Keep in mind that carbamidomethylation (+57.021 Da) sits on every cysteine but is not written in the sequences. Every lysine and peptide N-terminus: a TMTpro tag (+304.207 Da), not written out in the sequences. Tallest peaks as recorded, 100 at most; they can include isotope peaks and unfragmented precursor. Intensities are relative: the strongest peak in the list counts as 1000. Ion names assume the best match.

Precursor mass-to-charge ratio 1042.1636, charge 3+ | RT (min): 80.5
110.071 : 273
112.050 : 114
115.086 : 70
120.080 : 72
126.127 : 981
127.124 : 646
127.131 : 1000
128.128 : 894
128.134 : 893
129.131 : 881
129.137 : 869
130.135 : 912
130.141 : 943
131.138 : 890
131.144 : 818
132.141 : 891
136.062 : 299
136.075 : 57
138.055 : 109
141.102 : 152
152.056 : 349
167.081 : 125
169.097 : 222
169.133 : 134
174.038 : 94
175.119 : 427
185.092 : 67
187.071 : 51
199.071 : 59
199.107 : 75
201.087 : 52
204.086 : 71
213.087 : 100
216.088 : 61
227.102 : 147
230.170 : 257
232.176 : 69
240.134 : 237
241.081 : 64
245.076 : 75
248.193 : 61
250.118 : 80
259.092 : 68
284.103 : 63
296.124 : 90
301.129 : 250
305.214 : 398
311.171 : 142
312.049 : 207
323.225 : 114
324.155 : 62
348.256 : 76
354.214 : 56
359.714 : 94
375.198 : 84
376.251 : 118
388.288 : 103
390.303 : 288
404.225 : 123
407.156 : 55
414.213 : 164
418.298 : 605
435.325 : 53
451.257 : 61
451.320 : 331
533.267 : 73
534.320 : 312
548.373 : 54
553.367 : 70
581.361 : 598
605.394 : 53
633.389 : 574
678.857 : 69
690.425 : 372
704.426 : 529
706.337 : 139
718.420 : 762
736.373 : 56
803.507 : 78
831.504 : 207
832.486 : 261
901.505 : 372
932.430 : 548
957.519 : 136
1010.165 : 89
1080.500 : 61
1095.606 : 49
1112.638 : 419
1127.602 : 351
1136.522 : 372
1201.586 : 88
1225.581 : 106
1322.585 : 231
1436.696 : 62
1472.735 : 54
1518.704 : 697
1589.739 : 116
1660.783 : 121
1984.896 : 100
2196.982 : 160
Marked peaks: {"175.119": "y1", "375.198": "y3", "706.337": "y6", "932.430": "y8", "1136.522": "y10", "1322.585": "y12", "1518.704": "y14", "1589.739": "y15", "1660.783": "y16", "376.251": "b1", "534.320": "b3", "633.389": "b4", "704.426": "b5", "832.486": "b6", "1225.581": "b9", "901.505": "b7-H3PO4", "1127.602": "b9-H3PO4", "348.256": "a1", "605.394": "a4", "240.134": "int. PAA", "311.171": "int. PAAA", "324.155": "int. PEP", "120.080": "imm F", "305.214": "tag ion", "126.127": "reporter", "127.124": "reporter", "127.131": "reporter", "128.128": "reporter", "128.134": "reporter", "129.131": "reporter", "129.137": "reporter", "130.135": "reporter", "130.141": "reporter", "131.138": "reporter", "131.144": "reporter", "132.141": "reporter"}
Peptide candidates:
1. ASAVAQS[Phospho]PEPAAAAPVGEGFPETTEAER | almost certain
Modified residues: phosphorylation on S7 | Elemental formula: C125[13C]7H208N33[15N]2O50P | Error: -1.0 ppm | Matched intensity: 64% | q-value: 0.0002 | From protein: YEATS domain-containing protein 2 (Yeats2, Q3TUF7) | Residues: 365-392 | Observed mass: 3123.469 Da | Residues whose order the peaks leave open: S2-A3, S7-E9, P10-A12, P15-V16, G17-E18, G19-F20, P21-E22, T23-E25, A26-E27

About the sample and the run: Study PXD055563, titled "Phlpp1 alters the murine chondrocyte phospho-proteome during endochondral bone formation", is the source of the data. Organism(s): Mus musculus. The sample: material: chondrocytes; extract: phosphopeptide enriched (Fe-NTA); fraction: 06. Peptides were generated by digestion with trypsin. Acquired on Orbitrap Fusion Lumos.